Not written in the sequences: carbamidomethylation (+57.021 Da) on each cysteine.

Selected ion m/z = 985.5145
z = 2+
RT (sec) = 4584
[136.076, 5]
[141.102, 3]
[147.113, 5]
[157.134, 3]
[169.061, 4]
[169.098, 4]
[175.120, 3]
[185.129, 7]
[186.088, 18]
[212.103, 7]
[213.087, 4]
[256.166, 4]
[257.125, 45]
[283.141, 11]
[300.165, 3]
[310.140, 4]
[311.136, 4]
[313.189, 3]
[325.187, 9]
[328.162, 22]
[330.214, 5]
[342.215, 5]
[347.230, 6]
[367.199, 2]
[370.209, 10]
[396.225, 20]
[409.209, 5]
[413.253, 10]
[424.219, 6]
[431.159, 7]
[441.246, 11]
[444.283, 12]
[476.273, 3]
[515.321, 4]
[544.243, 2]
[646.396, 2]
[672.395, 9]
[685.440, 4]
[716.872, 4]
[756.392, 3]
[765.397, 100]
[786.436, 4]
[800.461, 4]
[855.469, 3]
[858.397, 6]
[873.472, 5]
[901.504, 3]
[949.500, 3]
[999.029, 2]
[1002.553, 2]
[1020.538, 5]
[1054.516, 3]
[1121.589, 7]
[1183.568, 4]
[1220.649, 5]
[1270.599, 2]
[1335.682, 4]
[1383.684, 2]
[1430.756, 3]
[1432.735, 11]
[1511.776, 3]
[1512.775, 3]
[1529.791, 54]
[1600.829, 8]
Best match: GQALAPPDVTFSNPVESLK
Probability: 0.99
Other possibilities: none
Modified residues: none; Molecular formula: C88H140N22O29; Calculated mass: 1969.0157 Da; Mass error: -0.6 ppm; Explained intensity: 72%; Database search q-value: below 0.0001; From protein: Geranylgeranyl diphosphate reductase, chloroplastic (GGR, D7FRX5); Taxon: Ectocarpus siliculosus; Precursor neutral mass: 1969.014 Da; Order not shown by the fragments: G1-Q2, P14-V15, S17-L18
Marked peaks: 147.113 = y1+ +K, 347.230 = y3+ +SL, 476.273 = y4+ +E, 672.395 = y6+ +PV, 786.436 = y7+ +N, 873.472 = y8+ +S, 1020.538 = y9+ +F, 1121.589 = y10+ +T, 1220.649 = y11+ +V, 1335.682 = y12+ +D, 1432.735 = y13+ +P, 716.872 = y13++, 1529.791 = y14+ +P, 765.397 = y14++, 1600.829 = y15+ +A, 186.088 = b2+ +GQ, 257.125 = b3+ +A, 370.209 = b4+ +L, 441.246 = b5+ +A, 1511.776 = y14-H2O+, 1512.775 = y14-NH3+, 756.392 = y14-H2O++, 169.061 = b2-NH3+, 424.219 = b5-NH3+, 342.215 = a4+, 413.253 = a5+, 141.102 = AP-CO internal, 157.134 = AL-CO internal, 169.098 = AP internal, 185.129 = AL internal, 212.103 = NP internal, 213.087 = PD internal, 256.166 = ALA internal, 310.140 = PPD internal, 313.189 = QAL internal, 409.209 = PPDV internal

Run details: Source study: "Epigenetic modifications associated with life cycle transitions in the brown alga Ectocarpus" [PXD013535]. The sample was sourced from Ectocarpus siliculosus. Peptides were produced with trypsin as the protease. Acquired on Q Exactive HF-X with HCD.